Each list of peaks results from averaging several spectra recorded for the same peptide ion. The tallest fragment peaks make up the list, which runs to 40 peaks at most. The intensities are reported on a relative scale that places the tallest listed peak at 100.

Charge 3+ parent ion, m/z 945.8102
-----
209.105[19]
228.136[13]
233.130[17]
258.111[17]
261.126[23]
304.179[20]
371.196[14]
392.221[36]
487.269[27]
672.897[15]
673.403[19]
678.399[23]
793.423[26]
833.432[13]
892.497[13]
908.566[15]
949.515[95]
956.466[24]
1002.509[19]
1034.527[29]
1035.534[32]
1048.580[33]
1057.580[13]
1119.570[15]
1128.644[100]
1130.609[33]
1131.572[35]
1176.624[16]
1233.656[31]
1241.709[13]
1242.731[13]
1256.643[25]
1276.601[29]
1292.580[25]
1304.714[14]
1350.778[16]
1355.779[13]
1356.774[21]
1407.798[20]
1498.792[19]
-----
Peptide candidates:
* EAGLSDLSLKDSWGAAGQ(deam)VGVDYLINR, strong
Modifications: deamidation on Q18
Molecular formula: C124H195N33O43
Matched intensity: 22%
Protein match: Outer membrane protein W (ompW, P0A915)
Position in protein: 141-167
Order taken from the database: E1-G3, S5-Q18, Y23-R27
Ion assignments:
y5 678.399
y6 793.423
y7 892.497
y8 949.515
y9 1048.580
b3 258.111
b4 371.196

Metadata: The biological source of the sample is Escherichia coli. Fragmentation was carried out by HCD.